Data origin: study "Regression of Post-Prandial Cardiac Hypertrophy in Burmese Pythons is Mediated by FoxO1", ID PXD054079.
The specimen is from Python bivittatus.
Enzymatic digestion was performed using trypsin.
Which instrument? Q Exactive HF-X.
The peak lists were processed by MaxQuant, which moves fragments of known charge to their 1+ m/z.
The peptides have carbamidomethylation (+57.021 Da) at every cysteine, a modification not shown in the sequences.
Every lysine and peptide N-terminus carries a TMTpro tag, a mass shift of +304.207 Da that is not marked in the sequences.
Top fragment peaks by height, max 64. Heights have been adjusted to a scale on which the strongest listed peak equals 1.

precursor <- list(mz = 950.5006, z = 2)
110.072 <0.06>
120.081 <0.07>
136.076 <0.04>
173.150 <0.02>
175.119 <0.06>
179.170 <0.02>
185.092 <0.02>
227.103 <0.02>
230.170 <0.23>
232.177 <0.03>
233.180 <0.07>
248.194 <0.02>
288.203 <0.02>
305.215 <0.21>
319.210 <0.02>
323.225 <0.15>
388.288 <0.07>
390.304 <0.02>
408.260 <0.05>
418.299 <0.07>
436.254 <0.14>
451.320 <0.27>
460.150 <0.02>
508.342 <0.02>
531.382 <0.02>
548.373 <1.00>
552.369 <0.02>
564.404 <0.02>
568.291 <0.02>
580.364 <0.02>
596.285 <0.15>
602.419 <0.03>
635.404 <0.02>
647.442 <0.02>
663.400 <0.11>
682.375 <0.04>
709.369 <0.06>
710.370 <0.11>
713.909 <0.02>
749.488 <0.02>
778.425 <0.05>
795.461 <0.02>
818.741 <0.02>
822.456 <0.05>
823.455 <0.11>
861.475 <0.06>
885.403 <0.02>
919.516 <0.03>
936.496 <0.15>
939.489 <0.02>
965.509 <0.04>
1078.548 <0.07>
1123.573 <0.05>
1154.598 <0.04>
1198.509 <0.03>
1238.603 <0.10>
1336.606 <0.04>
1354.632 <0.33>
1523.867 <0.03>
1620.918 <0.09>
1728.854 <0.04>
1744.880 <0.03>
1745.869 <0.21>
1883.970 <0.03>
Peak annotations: y2 = 548.373 | y1 = 451.320 | cleaved tag = 305.215 | b2 = 596.285 | b5 = 936.496 | b1 = 436.254 | y3 = 663.400 | y6 = 1078.548 | b3 = 709.369 | y4 = 778.425 | b4 = 822.456 | a1 = 408.260 | a2 = 568.291
Likeliest peptide: MCLLNWDDPK (99%)
Modified residues: only the fixed ones | Calculated mass: 1898.9880 Da | Error: -0.7 ppm | Species: Python bivittatus | Measured neutral mass: 1898.987 Da | Residues whose order the peaks leave open: none